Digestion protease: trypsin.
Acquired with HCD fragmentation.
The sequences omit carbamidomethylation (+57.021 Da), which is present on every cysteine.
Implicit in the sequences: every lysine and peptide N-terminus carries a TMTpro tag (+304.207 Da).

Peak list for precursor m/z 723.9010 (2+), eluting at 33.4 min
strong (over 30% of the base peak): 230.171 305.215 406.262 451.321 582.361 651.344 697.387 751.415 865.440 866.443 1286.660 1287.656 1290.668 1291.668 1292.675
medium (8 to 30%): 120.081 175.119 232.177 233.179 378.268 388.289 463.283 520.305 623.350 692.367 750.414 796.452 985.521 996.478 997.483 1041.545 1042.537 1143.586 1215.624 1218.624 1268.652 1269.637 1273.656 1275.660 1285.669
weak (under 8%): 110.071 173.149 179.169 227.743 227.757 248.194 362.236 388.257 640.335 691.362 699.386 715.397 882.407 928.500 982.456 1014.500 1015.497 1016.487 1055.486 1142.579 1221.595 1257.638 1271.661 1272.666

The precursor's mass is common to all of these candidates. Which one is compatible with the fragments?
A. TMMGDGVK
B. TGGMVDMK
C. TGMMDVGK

Answer: B (TGGMVDMK). Matched fragment ions of the b and y series: 4 for A, 12 for B and 5 for C.

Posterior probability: 99%
Labelled peaks:
| m/z | ion |
|---|---|
| 451.321 | y1 |
| 582.361 | y2 |
| 697.387 | y3 |
| 796.452 | y4 |
| 1041.545 | y7 |
| 406.262 | b1 |
| 463.283 | b2 |
| 520.305 | b3 |
| 651.344 | b4 |
| 750.414 | b5 |
| 865.440 | b6 |
| 996.478 | b7 |
| 378.268 | a1 |
| 623.350 | a4 |
| 305.215 | tag ion |